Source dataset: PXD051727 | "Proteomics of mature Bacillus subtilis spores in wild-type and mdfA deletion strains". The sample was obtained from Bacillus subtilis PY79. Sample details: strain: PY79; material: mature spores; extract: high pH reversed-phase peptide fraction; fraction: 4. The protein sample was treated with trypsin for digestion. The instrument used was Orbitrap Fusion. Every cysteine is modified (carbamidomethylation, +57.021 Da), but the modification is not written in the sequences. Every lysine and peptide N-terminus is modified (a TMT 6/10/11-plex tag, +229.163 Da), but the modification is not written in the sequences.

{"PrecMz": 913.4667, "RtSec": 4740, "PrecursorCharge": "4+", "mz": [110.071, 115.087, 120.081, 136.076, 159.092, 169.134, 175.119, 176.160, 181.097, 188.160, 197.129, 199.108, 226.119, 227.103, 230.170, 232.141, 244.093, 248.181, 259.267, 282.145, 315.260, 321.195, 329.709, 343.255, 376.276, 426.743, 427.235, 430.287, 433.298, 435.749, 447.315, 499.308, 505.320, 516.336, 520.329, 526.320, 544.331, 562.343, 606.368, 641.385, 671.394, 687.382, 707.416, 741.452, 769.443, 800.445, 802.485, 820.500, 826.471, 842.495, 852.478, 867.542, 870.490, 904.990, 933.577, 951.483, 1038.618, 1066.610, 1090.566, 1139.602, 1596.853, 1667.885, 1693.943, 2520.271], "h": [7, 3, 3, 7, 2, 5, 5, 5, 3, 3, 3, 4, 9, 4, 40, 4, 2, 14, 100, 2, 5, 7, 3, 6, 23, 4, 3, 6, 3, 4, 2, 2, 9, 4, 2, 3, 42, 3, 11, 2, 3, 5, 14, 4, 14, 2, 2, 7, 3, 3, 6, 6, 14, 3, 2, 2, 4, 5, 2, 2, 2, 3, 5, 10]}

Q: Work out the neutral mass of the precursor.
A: By the relation M = (m/z − 1.00728) × 4, M is 3649.838 Da.

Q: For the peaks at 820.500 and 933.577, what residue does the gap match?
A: The match is leucine or isoleucine (L/I): gap 113.077, residue mass 113.084.

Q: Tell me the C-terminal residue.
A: The residue is lysine (K).

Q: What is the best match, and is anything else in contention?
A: ISNPQTPVPTTSEM[+15.9949]NDRDFVNELLTTEK
Est. probability: 0.99

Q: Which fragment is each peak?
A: 120.081 [immonium F], 230.170 [tag ion], 315.260 [a1], 343.255 [b1], 376.276 [y1], 430.287 [b2], 505.320 [y2], 516.336 [a3], 526.320 [b3-H2O], 544.331 [b3], 606.368 [y3], 641.385 [b4], 707.416 [y4], 741.452 [a5], 769.443 [b5], 802.485 [y5-H2O], 820.500 [y5], 842.495 [a6], 852.478 [b6-H2O], 870.490 [b6], 904.990 [y13²⁺], 933.577 [y6], 1038.618 [a8], 1066.610 [b8], 1693.943 [y12]

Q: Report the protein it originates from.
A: Uncharacterized protein YusN (yusN, O32180), residues 8 to 35.